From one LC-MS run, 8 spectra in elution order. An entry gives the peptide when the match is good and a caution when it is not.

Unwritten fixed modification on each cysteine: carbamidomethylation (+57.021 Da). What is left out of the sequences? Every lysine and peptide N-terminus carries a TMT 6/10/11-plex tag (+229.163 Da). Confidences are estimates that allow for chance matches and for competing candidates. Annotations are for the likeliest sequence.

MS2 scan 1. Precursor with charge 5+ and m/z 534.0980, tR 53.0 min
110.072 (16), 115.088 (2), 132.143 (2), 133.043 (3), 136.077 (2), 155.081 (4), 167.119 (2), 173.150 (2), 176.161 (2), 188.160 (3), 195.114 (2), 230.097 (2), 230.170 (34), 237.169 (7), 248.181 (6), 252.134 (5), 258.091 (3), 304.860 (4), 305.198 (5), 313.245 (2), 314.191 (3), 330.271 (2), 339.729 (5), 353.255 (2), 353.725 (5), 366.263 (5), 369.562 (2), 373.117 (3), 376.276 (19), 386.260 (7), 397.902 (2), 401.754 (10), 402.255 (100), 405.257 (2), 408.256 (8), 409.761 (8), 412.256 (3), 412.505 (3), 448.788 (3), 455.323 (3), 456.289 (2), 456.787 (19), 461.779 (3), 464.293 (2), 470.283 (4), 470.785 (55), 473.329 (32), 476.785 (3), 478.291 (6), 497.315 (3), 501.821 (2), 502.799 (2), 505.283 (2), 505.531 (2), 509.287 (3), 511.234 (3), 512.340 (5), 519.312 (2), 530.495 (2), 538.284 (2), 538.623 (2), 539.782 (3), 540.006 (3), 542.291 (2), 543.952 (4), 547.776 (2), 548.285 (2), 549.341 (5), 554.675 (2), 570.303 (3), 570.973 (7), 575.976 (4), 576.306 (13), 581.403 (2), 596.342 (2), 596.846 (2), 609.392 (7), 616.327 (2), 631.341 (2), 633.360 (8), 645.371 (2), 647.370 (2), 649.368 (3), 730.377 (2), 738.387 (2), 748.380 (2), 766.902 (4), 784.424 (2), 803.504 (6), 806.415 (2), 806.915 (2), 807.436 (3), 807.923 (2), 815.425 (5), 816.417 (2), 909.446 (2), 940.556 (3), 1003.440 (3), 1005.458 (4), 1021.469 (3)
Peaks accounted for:
376.276 → y(1) +K
473.329 → y(2) +P
237.169 → y(2)++
633.360 → y(3) +C
748.380 → y(4) +D
1021.469 → y(6) +P(+15.99)C
511.234 → y(6)++
738.387 → y(8)++ +PK
766.902 → y(9)++ +G
815.425 → y(10)++ +P
543.952 → y(10)+++
576.306 → y(11)+++ +P
803.504 → b(3) +KTD
402.255 → b(3)++
940.556 → b(4) +H
470.785 → b(4)++
314.191 → b(4)+++
519.312 → b(5)++ +P
596.342 → b(7)++ +PG
397.902 → b(7)+++
549.341 → b(9)+++ +PK
616.327 → y(3)-NH3
730.377 → y(4)-H2O
1003.440 → y(6)-H2O
806.415 → y(10)-H2O++
806.915 → y(10)-NH3++
461.779 → b(4)-H2O++
530.495 → precursor-H2O^5
155.081 → int PG
167.119 → int PP-CO
195.114 → int PP
230.097 → int CP-CO
252.134 → int PPG
258.091 → int CP
373.117 → int DCP
512.340 → int GPK
609.392 → int PGPK
631.341 → int KP(+15.99)C
110.072 → immonium H
133.043 → immonium C(cam)
230.170 → whole tag
596.846 → b(7)++ iso1
Peptide call: KTDHPPGPKP(+15.99)CDCPK (medium, 70%); other (very low, 30%)

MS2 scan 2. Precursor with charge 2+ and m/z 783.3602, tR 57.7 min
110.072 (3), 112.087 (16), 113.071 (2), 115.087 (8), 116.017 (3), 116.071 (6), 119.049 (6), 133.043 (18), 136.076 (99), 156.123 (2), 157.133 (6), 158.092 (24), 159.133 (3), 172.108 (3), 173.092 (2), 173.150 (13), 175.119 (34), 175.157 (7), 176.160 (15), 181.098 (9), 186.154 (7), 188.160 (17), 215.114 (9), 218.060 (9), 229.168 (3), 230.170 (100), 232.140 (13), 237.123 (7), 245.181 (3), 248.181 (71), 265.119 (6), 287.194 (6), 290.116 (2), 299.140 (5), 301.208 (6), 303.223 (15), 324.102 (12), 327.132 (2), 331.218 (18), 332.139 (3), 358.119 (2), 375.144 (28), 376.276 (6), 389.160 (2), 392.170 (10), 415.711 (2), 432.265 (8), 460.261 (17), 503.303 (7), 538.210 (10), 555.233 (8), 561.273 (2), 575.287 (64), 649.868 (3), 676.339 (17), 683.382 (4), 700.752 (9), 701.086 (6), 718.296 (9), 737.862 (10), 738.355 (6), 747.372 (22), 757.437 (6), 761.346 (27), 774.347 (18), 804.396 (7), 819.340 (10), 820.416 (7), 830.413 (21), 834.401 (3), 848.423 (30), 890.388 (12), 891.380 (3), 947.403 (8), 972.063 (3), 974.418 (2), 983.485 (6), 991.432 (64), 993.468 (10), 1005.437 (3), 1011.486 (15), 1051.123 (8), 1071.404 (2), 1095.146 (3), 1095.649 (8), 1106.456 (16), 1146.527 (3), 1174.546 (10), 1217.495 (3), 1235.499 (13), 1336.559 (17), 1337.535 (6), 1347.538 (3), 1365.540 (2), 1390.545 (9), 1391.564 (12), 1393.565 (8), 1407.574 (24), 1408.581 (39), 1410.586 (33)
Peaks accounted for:
175.119 → y(1) +R
819.340 → y(6)
890.388 → y(7) +A
991.432 → y(8) +T
1106.456 → y(9) +D
1235.499 → y(10) +E
331.218 → b(1) +T
460.261 → b(2) +E
575.287 → b(3) +D
676.339 → b(4) +T
747.372 → b(5) +A
834.401 → b(6) +S
158.092 → y(1)-NH3
389.160 → y(3)-NH3
1217.495 → y(10)-H2O
303.223 → a(1)
432.265 → a(2)
774.347 → precursor-H2O++
112.087 → immonium R-NH3
133.043 → immonium C(cam)
136.076 → immonium Y
230.170 → whole tag
Peptide call: TEDTASYYCAR (medium, 75%); other (very low, 25%)

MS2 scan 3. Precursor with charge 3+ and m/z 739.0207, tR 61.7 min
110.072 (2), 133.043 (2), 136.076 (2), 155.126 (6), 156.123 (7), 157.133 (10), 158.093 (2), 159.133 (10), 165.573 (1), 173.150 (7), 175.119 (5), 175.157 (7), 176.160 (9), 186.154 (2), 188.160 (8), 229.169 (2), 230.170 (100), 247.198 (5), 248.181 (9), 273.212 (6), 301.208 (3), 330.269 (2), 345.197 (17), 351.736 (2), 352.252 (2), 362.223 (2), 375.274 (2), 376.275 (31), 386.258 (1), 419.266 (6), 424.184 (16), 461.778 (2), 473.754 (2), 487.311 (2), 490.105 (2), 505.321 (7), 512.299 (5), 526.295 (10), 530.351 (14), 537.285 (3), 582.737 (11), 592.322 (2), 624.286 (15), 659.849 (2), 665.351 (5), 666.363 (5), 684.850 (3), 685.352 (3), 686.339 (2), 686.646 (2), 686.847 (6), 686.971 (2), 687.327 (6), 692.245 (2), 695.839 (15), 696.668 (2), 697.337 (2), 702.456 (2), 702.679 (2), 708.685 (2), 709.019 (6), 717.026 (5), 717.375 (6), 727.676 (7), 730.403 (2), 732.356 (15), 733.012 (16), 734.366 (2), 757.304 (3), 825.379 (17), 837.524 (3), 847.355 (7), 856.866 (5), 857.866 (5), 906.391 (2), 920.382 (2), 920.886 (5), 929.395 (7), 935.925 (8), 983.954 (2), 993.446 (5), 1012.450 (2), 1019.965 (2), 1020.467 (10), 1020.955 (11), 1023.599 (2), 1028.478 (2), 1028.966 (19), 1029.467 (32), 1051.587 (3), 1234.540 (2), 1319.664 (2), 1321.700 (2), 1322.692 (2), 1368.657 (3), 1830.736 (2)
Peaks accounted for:
376.275 → y(1) +K
505.321 → y(2) +E
665.351 → y(3) +C
825.379 → y(4) +C
582.737 → y(7)++ +MAD(+21.98)
757.304 → y(10)++ +YGE
935.925 → y(11)++ +K
624.286 → y(11)+++
345.197 → b(1) +D
702.456 → b(2) +K
351.736 → b(2)++
461.778 → b(4)++ +YG
1051.587 → b(5) +E
526.295 → b(5)++
695.839 → b(8)++ +MAD(+21.98)
920.382 → b(11)++ +CCE
487.311 → y(2)-H2O
687.327 → b(8)-NH3++
847.355 → b(10)-NH3++
837.524 → a(3)
733.012 → precursor-H2O+++
133.043 → immonium C(cam)
136.076 → immonium Y
230.170 → whole tag
Peptide call: DKYGEMADCCEK with a sodium ion in place of a proton (+21.982 Da) (unlocalised) (fairly high, 90%)
Protein: Albumin (ALB, P49064)
Species: Felis catus

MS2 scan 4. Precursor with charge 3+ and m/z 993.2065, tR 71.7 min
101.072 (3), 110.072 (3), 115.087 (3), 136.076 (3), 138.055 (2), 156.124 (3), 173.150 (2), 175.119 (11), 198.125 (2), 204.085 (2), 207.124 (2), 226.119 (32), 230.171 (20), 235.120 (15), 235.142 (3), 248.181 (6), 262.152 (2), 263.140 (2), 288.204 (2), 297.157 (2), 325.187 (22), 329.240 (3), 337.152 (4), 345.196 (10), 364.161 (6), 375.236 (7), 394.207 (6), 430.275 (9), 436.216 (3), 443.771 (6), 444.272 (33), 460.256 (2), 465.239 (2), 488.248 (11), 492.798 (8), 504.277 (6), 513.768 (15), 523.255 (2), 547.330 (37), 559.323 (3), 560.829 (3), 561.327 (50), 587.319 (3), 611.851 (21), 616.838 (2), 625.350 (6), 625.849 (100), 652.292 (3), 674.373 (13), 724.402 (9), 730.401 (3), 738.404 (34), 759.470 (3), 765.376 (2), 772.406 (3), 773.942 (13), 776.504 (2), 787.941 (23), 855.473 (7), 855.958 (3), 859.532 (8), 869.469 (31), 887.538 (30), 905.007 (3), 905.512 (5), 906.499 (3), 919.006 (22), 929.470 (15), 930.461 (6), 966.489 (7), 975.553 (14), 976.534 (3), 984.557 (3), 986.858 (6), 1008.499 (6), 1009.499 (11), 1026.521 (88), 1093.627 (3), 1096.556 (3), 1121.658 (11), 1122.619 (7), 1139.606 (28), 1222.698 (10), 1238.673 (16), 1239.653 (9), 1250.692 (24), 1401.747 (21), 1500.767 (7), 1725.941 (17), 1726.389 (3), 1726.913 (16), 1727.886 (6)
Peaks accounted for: none made
Peptide call: no reliable match

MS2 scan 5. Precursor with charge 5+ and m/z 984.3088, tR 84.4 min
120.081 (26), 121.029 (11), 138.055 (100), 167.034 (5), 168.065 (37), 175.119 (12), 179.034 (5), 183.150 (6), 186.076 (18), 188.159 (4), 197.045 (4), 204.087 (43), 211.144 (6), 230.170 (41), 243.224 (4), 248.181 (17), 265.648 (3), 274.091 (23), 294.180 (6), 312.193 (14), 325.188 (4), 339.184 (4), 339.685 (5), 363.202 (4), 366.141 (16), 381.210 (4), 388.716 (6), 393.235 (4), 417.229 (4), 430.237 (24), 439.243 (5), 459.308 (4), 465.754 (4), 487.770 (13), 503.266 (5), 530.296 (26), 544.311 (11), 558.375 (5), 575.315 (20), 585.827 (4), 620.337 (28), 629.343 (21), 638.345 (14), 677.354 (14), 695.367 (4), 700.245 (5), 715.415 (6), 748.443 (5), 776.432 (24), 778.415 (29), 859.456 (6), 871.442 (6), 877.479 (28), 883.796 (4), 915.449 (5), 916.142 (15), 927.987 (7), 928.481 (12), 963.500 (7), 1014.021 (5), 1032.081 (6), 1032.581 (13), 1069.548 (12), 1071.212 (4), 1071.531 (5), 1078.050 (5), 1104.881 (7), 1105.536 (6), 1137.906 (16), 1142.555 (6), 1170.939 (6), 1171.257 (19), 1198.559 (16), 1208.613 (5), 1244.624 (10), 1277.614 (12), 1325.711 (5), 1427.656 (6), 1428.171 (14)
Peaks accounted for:
175.119 → y(1) +R
575.315 → y(5)
915.449 → y(9)
1198.559 → y(12) +PGE
778.415 → y(13)++ +K
871.442 → y(15)++ +AD
927.987 → y(16)++ +I
963.500 → y(17)++ +A
1014.021 → y(18)++ +T
1078.050 → y(19)++ +Q
1428.171 → y(25)++
1071.531 → y(26)+++ +K
1171.257 → y(29)+++ +VVT
1277.614 → y(32)+++ +TSM
393.235 → b(1) +Y
530.296 → b(2) +H
265.648 → b(2)++
677.354 → b(3) +F
339.184 → b(3)++
776.432 → b(4) +V
388.716 → b(4)++
877.479 → b(5) +T
439.243 → b(5)++
487.770 → b(6)++ +P
544.311 → b(7)++ +L
638.345 → b(9)++ +TS
1032.081 → b(14)++
1069.548 → y(19)-NH3++
859.456 → b(5)-H2O
430.237 → b(5)-H2O++
585.827 → b(8)-H2O++
629.343 → b(9)-H2O++
183.150 → int PL-CO
211.144 → int PL
294.180 → int TPL-H2O
312.193 → int TPL
459.308 → int TK
558.375 → int VTK
120.081 → immonium F
230.170 → whole tag
928.481 → y(16)++ iso1
1032.581 → b(14)++ iso1
Peptide call: YHFVTPLTSMVVTKPEDN(+0.98)EDQTAIADKPGEGPADTEVAR (low, 60%); YHFVTPLTSMVVTKPEDNEDQTAIADKPGEGPADTEVAR via the M+1 peak (very low, 15%); other (very low, 25%)
A deamidated peptide is hard to tell from a heavier isotope of the unmodified one.

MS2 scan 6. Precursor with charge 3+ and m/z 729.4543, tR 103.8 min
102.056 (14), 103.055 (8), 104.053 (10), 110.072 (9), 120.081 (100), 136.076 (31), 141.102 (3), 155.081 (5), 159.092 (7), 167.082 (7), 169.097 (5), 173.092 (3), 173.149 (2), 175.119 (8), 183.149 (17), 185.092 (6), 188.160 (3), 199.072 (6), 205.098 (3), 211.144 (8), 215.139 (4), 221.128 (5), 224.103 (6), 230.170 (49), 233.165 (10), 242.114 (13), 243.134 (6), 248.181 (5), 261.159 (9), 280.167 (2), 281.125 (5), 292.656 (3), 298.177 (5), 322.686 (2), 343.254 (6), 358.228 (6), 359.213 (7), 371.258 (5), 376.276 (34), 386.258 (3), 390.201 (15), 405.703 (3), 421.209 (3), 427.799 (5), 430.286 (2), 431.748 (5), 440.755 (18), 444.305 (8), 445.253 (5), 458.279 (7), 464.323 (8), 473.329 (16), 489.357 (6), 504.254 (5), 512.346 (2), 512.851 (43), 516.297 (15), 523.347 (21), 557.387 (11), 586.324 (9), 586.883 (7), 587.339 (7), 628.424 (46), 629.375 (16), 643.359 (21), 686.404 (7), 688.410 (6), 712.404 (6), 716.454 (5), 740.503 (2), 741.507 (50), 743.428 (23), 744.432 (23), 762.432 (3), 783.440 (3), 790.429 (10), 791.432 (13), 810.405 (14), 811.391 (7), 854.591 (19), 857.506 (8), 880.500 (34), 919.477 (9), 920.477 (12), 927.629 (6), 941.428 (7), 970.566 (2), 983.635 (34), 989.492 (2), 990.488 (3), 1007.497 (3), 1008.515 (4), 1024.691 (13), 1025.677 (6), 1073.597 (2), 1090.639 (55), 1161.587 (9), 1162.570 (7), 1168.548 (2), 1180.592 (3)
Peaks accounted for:
175.119 → y(1) +R
712.404 → y(6)
783.440 → y(7) +A
880.500 → y(8) +P
440.755 → y(8)++
1090.639 → y(10) +PL
343.254 → b(1) +I
444.305 → b(2) +T
557.387 → b(3) +I
628.424 → b(4) +A
741.507 → b(5) +L
854.591 → b(6) +L
983.635 → b(7) +E
431.748 → y(8)-H2O++
102.056 → immonium E
110.072 → immonium H
230.170 → whole tag
Peptide call: ITIALLEIPLPATHTVVR (high, 99%)
Matched intensity: 32%
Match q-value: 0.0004
Protein: Alpha-2-macroglobulin (A2M, A0ABI7YCN6)
Species: Felis catus
Termini: one end was not made by the enzyme
Order not shown by the fragments: P9-L10, T13-V17

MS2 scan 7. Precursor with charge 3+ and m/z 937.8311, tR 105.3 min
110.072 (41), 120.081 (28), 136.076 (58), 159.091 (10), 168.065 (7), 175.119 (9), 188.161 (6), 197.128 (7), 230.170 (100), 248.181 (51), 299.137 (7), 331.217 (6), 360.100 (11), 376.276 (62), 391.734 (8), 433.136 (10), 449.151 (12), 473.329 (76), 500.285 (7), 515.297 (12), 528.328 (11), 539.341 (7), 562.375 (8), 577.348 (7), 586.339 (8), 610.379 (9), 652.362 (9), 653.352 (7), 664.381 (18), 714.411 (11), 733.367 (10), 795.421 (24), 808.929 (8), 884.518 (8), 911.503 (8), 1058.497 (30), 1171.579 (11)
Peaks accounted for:
376.276 → y(1) +K
562.375 → y(3) +SV
911.503 → y(6) +YAD
528.328 → b(3) +GLQ
714.411 → b(4) +W
884.518 → b(6) +VA
136.076 → immonium Y
159.091 → immonium W
230.170 → whole tag
Peptide call: GLQWVAYISSSGGSIYYADSVK via the M+2 peak (low, 60%); other (low, 40%)

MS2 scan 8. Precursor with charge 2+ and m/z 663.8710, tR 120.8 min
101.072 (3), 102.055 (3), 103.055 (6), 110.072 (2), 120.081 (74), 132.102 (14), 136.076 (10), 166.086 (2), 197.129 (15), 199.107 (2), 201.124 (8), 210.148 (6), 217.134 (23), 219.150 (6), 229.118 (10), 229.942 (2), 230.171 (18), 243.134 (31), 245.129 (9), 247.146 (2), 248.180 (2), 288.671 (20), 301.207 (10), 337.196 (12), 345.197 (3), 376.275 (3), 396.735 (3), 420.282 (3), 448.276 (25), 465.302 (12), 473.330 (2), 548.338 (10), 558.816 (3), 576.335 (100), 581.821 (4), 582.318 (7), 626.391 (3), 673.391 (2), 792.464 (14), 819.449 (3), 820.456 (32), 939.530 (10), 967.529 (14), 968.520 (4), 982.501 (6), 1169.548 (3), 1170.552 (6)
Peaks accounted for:
132.102 → y(1) +L
301.207 → b(1) +A
448.276 → b(2) +F
576.335 → b(3) +Q
673.391 → b(4) +P
820.456 → b(5) +F
967.529 → b(6) +F
243.134 → y(2)-H2O
420.282 → a(2)
548.338 → a(3)
792.464 → a(5)
939.530 → a(6)
201.124 → int VE-CO
217.134 → int PF-CO
219.150 → int FV-CO
229.118 → int VE
245.129 → int PF
247.146 → int FV
101.072 → immonium Q
102.055 → immonium E
120.081 → immonium F
230.171 → whole tag
Peptide call: AFQPFFVEL (high, 99%)
Matched intensity: 75%
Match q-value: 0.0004
Protein: Alpha-2-macroglobulin (A2M, A0ABI7YCN6)
Species: Felis catus
Termini: one end was not made by the enzyme
Order not shown by the fragments: V7-E8

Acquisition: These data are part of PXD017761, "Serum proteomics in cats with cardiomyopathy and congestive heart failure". Organism of origin: Felis catus. The digesting enzyme was trypsin. The measurements were made on Q Exactive.